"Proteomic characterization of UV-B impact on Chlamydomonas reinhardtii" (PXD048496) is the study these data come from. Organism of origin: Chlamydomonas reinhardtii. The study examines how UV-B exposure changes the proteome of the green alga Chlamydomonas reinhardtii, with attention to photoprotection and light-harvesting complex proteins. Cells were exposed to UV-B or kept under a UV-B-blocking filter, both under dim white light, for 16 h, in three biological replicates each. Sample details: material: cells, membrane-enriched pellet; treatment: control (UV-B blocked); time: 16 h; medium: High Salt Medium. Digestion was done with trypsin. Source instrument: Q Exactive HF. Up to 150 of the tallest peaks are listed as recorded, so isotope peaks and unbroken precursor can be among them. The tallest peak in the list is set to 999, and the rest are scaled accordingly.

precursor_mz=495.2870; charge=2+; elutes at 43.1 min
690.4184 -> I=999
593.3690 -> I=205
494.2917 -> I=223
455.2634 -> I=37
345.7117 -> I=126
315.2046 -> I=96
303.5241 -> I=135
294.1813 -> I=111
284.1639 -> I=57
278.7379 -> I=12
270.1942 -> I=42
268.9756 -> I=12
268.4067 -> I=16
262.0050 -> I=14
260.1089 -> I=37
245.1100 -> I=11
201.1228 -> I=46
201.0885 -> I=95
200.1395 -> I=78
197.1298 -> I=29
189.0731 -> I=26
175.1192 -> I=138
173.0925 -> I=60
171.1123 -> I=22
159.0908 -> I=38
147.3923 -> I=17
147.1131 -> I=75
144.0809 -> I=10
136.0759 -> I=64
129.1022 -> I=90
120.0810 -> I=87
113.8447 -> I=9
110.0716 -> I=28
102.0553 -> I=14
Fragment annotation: y1 = 147.1131, y2 = 294.1813, y5 = 593.3690, y6 = 690.4184, y6++ = 345.7117, b2 = 201.0885, y1-H2O = 129.1022, a1 = 102.0553, a2 = 173.0925, int(AV) = 171.1123, int(VP) = 197.1298, int(SL) = 201.1228, immonium F = 120.0810
Matches:
* EAVPVSLFK | 99%
PTMs: none | Error: +0.1 ppm | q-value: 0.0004 | Source protein: Uncharacterized protein (CHLRE_06g278169v5, A8J927) | Location: 373-381 | Order taken from the database: E1-A2, V5-L7